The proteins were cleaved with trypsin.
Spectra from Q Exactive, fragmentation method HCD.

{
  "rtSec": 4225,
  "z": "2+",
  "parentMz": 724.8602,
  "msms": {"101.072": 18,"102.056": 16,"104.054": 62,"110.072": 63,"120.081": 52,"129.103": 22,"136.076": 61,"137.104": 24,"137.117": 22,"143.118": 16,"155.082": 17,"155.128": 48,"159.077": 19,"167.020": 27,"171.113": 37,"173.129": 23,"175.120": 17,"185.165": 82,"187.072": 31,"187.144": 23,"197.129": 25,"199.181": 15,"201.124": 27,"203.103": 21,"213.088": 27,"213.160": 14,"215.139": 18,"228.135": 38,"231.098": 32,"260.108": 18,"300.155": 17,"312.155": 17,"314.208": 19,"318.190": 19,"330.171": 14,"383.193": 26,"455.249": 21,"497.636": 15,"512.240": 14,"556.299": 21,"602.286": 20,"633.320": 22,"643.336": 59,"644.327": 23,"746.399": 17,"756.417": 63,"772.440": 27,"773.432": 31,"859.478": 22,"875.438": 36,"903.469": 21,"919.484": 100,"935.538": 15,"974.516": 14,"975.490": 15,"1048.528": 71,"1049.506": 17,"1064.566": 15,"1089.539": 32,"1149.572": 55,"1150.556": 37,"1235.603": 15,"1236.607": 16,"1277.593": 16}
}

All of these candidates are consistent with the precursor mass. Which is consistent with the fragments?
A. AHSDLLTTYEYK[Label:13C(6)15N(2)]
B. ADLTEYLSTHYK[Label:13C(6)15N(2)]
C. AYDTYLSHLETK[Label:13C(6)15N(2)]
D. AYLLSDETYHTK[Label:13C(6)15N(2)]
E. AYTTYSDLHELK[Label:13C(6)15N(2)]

B
Tally of matched b and y ions: 2 for A, 11 for B, 1 for C, 2 for D and 1 for E.

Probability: 0.99
Peaks accounted for:
  102.056 E immonium
  110.072 H immonium
  136.076 Y immonium
  137.117 y1-H2O
  155.128 y1
  159.077 a2
  187.072 b2
  300.155 b3
  318.190 y2
  383.193 b4-H2O
  455.249 y3
  512.240 b5-H2O
  556.299 y4
  643.336 y5
  756.417 y6
  919.484 y7
  1048.528 y8
  1149.572 y9